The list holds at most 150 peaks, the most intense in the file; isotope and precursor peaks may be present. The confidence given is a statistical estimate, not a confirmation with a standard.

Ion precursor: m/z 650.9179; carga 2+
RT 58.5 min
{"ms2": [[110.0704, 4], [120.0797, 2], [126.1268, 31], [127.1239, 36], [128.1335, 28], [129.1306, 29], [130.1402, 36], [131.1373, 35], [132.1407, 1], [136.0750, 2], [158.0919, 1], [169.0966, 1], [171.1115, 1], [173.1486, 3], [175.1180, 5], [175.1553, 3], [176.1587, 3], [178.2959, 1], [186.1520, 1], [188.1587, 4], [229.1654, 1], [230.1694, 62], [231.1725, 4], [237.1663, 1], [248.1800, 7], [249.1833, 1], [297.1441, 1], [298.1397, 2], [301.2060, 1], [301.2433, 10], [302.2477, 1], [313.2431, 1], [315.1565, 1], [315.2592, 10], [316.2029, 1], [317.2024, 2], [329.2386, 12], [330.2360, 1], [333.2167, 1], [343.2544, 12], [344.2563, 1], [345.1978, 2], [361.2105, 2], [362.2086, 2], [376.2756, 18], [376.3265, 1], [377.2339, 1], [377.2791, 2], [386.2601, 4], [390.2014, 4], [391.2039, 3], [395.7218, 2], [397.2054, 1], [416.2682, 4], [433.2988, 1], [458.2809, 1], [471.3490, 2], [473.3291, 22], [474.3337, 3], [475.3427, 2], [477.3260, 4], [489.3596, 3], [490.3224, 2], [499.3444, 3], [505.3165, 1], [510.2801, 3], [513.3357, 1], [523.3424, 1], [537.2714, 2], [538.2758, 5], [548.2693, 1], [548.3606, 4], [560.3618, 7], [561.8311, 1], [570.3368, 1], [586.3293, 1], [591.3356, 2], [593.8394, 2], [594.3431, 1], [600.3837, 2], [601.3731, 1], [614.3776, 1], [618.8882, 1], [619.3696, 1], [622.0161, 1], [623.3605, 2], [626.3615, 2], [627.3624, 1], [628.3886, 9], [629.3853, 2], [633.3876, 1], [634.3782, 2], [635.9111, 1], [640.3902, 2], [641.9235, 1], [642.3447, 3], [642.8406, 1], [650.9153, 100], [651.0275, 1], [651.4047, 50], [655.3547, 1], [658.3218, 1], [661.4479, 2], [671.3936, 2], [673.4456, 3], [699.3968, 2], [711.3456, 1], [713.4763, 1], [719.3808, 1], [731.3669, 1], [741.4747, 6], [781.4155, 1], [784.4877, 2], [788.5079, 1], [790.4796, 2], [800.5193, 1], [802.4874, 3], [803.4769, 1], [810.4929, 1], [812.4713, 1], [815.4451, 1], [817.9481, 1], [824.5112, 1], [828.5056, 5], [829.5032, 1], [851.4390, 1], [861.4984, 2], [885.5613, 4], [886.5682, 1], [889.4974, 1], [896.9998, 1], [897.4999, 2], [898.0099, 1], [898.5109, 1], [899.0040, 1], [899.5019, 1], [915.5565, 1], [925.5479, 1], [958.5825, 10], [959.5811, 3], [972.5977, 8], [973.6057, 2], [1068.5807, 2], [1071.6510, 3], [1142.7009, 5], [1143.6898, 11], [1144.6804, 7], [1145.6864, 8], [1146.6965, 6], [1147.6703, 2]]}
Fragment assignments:
650.92: parent++
230.17: cleaved tag
127.12: reporter ion
130.14: reporter ion
131.14: reporter ion
126.13: reporter ion
129.13: reporter ion
128.13: reporter ion
473.33: y2+
376.28: y1+
329.24: b1+
301.24: a1+
628.39: b4+
972.60: y7+
560.36: y3+
741.47: b5+
828.51: b6+
386.26: b2+
231.17: cleaved tag isotope
474.33: y2+ isotope
673.45: y4+
499.34: b3+
802.49: y5+
973.61: y7+ isotope
377.28: y1+ isotope
471.35: a3+
132.14: reporter ion isotope
713.48: a5+
810.49: b6-H2O+
829.50: b6+ isotope
925.55: b7+
302.25: a1+ isotope
Interpretation: [+229.1629]-VGLELSPK[+229.1629]
How sure: near certain, 99%
Modified residues: a TMT 6/10/11-plex tag on the N-terminus and a TMT 6/10/11-plex tag on K8
Theoretical neutral mass: 1299.8168 Da
Precursor mass error: +3.4 ppm
Share of listed intensity explained: 61%
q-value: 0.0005
Order not shown by the fragments: none

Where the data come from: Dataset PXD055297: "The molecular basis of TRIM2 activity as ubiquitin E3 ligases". Organisms in this study: Homo sapiens and Mus musculus. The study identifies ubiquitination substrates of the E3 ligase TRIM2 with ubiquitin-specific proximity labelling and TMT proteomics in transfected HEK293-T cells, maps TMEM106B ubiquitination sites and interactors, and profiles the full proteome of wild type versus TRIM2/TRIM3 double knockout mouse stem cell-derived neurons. Sample conditions: method: TMT isobaric labelling, high pH reversed-phase fractionation, nanoLC-MS/MS DDA; fraction: fraction 3. Peptides were produced with trypsin as the protease. The experiment used HCD for fragmentation.